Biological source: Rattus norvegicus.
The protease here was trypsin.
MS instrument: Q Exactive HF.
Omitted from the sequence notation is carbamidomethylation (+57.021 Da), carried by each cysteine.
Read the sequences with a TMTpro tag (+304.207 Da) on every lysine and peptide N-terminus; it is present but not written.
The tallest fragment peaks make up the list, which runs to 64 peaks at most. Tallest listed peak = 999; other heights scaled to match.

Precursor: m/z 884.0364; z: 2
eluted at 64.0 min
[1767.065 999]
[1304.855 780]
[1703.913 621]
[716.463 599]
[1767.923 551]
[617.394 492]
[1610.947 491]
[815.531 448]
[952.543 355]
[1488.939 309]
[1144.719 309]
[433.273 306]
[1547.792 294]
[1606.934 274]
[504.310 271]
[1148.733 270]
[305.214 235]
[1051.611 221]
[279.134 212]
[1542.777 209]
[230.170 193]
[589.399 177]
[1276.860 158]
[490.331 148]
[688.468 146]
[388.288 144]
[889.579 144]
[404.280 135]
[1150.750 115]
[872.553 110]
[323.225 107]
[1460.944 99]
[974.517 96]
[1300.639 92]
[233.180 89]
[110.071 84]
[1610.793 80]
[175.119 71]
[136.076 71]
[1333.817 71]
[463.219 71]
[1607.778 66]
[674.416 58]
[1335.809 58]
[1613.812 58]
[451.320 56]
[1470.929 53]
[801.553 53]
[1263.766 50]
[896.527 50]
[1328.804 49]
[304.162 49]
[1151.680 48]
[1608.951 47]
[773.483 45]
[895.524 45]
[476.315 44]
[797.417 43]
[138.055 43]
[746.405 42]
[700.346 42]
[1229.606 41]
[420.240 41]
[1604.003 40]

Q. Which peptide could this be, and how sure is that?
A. QALVVGKPSPY - 99%

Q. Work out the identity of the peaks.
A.
- 136.076: Imm-Y
- 279.134: y2+
- 305.214: cleaved tag
- 433.273: b1+
- 463.219: y4+
- 476.315: a2+
- 504.310: b2+
- 589.399: a3+
- 617.394: b3+
- 674.416: GKPS internal
- 688.468: a4+
- 716.463: b4+
- 815.531: b5+
- 872.553: b6+
- 895.524: y5+
- 896.527: y5+ 13C
- 952.543: y6+
- 1051.611: y7+
- 1263.766: y9+
- 1276.860: a7+
- 1304.855: b7+
- 1460.944: a9+
- 1470.929: b9-H2O+
- 1488.939: b9+
- 1767.065: prec+

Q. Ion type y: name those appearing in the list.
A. y2, y4, y5, y6, y7 and y9.

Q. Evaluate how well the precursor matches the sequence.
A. -0.3 ppm, based on a calculated m/z of 884.0367.

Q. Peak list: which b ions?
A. b1, b2, b3, b4, b5, b6, b7 and b9.